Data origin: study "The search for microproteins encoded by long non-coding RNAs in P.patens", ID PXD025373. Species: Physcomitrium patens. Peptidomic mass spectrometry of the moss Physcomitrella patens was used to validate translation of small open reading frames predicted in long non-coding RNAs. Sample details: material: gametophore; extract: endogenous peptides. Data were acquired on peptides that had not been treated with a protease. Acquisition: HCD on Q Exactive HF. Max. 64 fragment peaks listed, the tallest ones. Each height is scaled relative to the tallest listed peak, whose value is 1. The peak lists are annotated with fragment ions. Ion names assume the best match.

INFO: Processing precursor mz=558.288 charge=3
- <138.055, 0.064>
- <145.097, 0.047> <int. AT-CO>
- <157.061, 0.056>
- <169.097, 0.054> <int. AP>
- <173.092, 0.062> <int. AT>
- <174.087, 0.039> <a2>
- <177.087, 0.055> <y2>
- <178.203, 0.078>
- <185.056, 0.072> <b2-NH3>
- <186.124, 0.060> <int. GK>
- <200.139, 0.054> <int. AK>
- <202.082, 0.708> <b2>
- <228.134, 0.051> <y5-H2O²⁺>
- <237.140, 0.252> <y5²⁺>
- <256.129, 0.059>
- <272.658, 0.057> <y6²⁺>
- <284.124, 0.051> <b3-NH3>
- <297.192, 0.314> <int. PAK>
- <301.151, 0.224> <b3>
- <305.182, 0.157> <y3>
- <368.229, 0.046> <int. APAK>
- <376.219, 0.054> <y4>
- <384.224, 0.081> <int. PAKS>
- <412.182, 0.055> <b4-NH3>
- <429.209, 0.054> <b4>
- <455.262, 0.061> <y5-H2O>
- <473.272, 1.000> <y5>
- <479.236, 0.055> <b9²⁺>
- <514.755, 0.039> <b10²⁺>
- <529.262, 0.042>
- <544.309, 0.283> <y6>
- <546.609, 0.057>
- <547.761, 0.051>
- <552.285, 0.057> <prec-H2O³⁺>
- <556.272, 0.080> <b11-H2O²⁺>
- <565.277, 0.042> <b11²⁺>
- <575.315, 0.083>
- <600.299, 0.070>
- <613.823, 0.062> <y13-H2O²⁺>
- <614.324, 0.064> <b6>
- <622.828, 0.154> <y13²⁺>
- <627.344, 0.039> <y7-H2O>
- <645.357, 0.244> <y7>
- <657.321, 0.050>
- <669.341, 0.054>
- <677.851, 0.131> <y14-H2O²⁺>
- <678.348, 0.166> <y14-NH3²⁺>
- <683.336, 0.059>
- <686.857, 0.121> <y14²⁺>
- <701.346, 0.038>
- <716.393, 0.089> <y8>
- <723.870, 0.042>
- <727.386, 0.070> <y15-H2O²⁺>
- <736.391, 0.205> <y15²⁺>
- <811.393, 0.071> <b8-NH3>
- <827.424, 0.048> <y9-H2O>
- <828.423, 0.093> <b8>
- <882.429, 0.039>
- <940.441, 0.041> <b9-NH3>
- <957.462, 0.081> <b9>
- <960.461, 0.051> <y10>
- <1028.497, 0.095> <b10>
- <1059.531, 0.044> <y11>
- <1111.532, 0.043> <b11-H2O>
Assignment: SNVQGKVDEATAPAKSA 99%
Modifications: none
Formula: C69H117N21O27
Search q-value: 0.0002
Protein: Uncharacterized protein (LOC112281944, A9RJU4)
Species: Physcomitrium patens
Precursor neutral mass: 1671.842 Da
Residues the ladder does not order: S1-N2, G5-K6, S16-A17